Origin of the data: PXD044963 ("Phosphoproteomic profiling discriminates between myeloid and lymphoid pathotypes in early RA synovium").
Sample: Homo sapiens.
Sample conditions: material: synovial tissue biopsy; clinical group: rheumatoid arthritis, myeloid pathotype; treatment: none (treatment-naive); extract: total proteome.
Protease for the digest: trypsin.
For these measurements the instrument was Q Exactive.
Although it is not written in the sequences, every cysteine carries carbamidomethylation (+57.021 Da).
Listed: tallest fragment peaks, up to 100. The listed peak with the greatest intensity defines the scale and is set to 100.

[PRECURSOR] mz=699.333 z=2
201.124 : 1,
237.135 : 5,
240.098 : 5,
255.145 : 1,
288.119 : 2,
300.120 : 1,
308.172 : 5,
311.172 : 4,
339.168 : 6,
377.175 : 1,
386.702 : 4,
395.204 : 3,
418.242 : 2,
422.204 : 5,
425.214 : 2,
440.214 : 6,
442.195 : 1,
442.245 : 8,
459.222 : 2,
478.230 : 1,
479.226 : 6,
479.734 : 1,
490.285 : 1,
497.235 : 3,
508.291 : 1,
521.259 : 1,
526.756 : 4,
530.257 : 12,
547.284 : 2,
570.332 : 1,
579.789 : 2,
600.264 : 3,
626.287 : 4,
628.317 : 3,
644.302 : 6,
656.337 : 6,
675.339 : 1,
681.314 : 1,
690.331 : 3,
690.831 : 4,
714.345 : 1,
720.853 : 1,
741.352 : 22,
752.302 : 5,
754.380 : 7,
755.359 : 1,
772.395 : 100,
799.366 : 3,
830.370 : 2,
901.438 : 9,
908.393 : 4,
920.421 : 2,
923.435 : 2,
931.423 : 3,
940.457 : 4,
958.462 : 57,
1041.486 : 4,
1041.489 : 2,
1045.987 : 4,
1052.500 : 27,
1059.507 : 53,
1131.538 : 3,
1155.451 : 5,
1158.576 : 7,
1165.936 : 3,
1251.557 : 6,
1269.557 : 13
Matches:
1. [Gln->pyro-Glu]-QQVTGEPQERDK [99%]
PTMs: cyclisation to pyroglutamate on the N-terminus; Molecular formula: C57H92N18O23; Share of listed intensity explained: 66%; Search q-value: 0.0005; Source protein: Alpha-hemoglobin-stabilizing protein (AHSP, Q9NZD4); Residues: 54-65; Observed mass: 1396.651 Da
Fragment ions:
201.124 → int VT
240.098 → b2
288.119 → int TGE
311.172 → a3
339.168 → b3
386.702 → y6(2+)
418.242 → y3
422.204 → b4-H2O
440.214 → b4
479.226 → b5-H2O
479.734 → y8(2+)
497.235 → b5
530.257 → y9(2+)
547.284 → y4
579.789 → y10(2+)
626.287 → int PQERD
675.339 → y5
690.331 → precursor-H2O(2+)
690.831 → precursor-H2O(2+) M+1
754.380 → y6-H2O
772.395 → y6
901.438 → y7
940.457 → y8-H2O
958.462 → y8
1041.489 → y9-H2O
1059.507 → y9
1158.576 → y10
1251.557 → b11